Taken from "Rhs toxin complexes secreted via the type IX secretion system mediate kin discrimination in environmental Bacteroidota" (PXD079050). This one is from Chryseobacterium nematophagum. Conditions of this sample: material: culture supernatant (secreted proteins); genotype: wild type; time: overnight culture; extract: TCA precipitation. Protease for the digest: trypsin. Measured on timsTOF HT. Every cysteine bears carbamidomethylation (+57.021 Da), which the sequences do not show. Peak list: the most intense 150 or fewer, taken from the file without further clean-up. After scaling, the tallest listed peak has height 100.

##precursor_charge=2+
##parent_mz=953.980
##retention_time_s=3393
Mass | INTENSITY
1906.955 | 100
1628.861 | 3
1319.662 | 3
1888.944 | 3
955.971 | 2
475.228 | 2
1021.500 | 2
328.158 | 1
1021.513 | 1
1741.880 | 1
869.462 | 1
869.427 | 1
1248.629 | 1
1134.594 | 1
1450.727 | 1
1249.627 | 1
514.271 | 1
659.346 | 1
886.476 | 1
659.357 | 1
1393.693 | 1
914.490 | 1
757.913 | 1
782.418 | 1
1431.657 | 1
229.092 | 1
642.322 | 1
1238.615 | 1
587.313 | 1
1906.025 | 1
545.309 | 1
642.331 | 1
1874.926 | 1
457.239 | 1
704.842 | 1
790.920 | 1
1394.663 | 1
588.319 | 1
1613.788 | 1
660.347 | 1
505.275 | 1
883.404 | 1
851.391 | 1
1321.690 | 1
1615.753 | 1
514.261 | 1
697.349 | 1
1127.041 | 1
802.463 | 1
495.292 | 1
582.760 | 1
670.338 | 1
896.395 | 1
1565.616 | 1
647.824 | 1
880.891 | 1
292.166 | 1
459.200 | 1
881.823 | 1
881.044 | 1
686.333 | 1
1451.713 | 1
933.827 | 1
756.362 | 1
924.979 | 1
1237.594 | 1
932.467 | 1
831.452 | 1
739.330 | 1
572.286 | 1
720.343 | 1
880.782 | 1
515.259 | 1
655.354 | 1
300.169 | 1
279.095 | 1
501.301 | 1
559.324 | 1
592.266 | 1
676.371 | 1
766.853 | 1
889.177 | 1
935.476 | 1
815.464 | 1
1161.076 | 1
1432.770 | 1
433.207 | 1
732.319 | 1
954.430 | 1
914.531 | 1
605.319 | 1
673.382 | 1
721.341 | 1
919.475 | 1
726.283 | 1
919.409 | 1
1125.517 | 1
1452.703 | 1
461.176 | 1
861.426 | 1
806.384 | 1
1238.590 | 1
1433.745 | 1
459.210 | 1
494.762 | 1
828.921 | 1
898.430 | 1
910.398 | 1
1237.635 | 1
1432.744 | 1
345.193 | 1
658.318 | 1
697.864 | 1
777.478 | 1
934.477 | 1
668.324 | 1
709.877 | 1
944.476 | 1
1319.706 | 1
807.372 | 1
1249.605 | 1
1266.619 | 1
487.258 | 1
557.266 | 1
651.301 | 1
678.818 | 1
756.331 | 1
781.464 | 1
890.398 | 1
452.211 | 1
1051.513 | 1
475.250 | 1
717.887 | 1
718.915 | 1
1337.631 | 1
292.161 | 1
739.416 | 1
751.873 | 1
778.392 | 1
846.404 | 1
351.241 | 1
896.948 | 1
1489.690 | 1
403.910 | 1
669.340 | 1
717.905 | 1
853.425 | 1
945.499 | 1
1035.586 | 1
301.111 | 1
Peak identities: 720.34: y6, 934.48: y8 +TI, 1021.50: y9 +S, 1134.59: y10 +L, 1248.63: y11 +N, 1319.66: y12 +A, 1432.74: y13 +L, 229.09: b2 +NN, 328.16: b3 +V, 475.23: b4 +F, 659.35: b6 +LA, 886.48: b8 +NL, 642.32: b6-NH3, 756.36: b7-NH3, 300.17: a3, 1906.96: parent, 660.35: b6 13C, 721.34: y6 13C, 1249.63: y11 13C, 1433.75: y13 13C
Interpretation: NNVFLANLSTIDDTIEK
Confidence: highly likely, 90%
Not ruled out: n/a
Explained intensity: 66%; Bonds covered: 9 of 16; Organism: Chryseobacterium nematophagum; Residues the ladder does not order: T10-I11, D12-K17
Likely interfering peptide: YDNRPSLFMLGVGYKF/2 at m/z 953.98, with 279.10: b2, 457.24: y3, 514.26: y4, 846.40: b7, 1237.59: b10, 1393.69: b12, 1628.86: y14